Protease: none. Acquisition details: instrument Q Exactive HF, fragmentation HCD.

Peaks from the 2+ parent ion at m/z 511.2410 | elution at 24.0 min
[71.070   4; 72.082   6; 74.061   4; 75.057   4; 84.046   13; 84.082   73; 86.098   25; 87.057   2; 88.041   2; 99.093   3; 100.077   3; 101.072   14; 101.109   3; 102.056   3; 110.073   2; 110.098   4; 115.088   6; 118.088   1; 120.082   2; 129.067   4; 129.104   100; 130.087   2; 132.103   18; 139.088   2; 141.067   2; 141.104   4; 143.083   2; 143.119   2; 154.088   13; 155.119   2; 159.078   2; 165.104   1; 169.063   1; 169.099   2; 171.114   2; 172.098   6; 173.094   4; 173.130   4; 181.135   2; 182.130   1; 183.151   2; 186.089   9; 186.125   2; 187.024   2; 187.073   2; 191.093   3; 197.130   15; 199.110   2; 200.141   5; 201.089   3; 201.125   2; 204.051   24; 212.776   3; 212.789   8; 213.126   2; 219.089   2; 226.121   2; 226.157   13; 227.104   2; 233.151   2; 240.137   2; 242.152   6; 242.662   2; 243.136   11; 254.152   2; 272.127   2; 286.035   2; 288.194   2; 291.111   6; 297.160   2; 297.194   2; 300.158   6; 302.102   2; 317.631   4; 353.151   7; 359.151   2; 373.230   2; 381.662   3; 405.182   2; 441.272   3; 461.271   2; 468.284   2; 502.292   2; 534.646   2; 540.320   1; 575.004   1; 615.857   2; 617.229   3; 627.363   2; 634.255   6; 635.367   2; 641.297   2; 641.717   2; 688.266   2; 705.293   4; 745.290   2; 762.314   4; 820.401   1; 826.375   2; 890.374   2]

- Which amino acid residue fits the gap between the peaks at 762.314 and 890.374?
  Delta = 128.060; match: glutamine (Q) (residue mass 128.059).

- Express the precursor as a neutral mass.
  1020.467 Da, the result of (m/z minus 1.00728) times 2.

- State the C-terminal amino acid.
  That is leucine or isoleucine (L/I).

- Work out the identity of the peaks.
  132.103 -> y1, 405.182 -> b3, 634.255 -> b5, 317.631 -> b5++, 705.293 -> b6, 353.151 -> b6++, 762.314 -> b7, 381.662 -> b7++, 890.374 -> b8, 242.152 -> y2-H2O, 243.136 -> y2-NH3, 300.158 -> y3-NH3, 240.137 -> b2-H2O, 617.229 -> b5-NH3, 641.297 -> b6-CH4SO, 688.266 -> b6-NH3, 745.290 -> b7-NH3, 826.375 -> b8-CH4SO, 101.109 -> a1, 84.046 -> imm E-H2O, 84.082 -> imm K-NH3, 86.098 -> imm L/I, 87.057 -> imm N, 88.041 -> imm D, 101.072 -> imm Q, 102.056 -> imm E

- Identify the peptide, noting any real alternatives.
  {"KEM(+15.99)DNAGQL": 0.99}

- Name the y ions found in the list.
  y1.

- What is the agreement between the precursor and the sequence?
  The error is +12.6 ppm, given a calculated m/z of 511.2346.

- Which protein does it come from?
  Palmitoyl-protein thioesterase 1 (PPT1, P50897), residues 272 to 280.

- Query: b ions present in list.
  b3, b5, b6, b7 and b8.